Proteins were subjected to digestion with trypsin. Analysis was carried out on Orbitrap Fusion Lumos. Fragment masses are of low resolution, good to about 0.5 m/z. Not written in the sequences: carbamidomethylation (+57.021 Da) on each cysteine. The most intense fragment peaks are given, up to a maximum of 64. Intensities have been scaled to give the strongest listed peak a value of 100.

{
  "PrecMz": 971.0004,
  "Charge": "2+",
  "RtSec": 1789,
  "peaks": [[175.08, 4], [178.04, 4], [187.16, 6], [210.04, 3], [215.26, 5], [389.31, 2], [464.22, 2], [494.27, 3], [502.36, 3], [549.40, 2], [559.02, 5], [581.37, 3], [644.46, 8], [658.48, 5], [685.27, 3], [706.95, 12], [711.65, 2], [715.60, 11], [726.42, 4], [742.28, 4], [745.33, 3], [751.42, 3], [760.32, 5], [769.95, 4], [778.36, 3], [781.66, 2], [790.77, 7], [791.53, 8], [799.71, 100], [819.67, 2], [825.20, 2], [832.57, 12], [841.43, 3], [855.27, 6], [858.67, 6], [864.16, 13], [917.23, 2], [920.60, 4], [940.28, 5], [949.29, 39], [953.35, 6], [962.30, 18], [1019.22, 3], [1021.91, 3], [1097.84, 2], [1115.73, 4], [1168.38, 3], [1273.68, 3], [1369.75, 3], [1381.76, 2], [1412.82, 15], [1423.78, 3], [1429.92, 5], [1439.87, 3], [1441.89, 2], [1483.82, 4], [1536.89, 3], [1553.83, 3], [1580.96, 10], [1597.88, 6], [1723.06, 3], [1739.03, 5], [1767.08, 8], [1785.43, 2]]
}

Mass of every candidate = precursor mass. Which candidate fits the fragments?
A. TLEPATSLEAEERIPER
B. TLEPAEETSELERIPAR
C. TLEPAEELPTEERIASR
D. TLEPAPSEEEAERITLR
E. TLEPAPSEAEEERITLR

The answer is D.

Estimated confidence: 0.99
Peak labels: {"y1": 175.08, "a2": 187.16, "b2": 215.26, "y3": 389.31, "y4": 502.36, "y9^2": 559.02, "a6": 581.37, "y5": 658.48, "y12^2": 715.60, "y14^2": 799.71, "y7": 858.67, "y15^2": 864.16, "y16^2": 920.60, "precursor-H2O^2": 962.30, "y12-NH3": 1412.82, "y12": 1429.92, "b13": 1439.87, "y13-NH3": 1483.82, "y14-NH3": 1580.96, "y14": 1597.88, "a16": 1739.03, "b16": 1767.08}